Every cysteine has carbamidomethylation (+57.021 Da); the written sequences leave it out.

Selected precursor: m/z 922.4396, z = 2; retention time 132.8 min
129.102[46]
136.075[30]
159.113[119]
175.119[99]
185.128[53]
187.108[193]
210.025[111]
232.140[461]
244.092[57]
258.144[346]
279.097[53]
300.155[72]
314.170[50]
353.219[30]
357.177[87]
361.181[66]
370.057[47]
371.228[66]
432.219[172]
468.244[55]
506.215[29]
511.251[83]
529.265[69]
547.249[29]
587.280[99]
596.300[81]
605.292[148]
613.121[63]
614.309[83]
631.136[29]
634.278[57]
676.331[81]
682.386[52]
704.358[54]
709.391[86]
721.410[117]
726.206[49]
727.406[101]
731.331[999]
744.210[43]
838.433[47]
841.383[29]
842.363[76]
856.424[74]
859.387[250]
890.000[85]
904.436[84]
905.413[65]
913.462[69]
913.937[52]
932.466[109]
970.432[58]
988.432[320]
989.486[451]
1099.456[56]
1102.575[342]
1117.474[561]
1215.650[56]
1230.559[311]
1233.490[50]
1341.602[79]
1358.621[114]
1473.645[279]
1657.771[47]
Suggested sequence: SVALDQLEEQPSDAADR - secure, 99%
PTMs: none | Mass error: +2.8 ppm | Intensity explained: 60% | Bonds covered: 14 of 16 | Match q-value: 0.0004 | Order not fixed by the main ion series: S1-V2, A15-D16
Fragment annotation:
731.331	y_7
1117.474	y_10
258.144	b_3
988.432	y_9
1230.559	y_11
1473.645	y_13
859.387	y_8
187.108	b_2
432.219	y_4
159.113	a_2
1358.621	y_12
175.119	y_1
357.177	int. LDQ
709.391	b_7-18
614.309	b_6
596.300	b_6-18
1341.602	y_12-17
842.363	y_8-17
300.155	int. ALD
361.181	y_3
371.228	b_4
244.092	int. DQ
634.278	y_6
1099.456	y_10-18
468.244	b_5-18
185.128	int. AL
1657.771	y_15
838.433	b_8-18
353.219	b_4-18
547.249	y_5
841.383	y_8-18

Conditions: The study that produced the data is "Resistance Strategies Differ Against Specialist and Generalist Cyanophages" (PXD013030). Sample details: organism: Synechococcus; treatment: cyanophage infection. Digest: trypsin. Instrument: Q Exactive (fragmentation by HCD).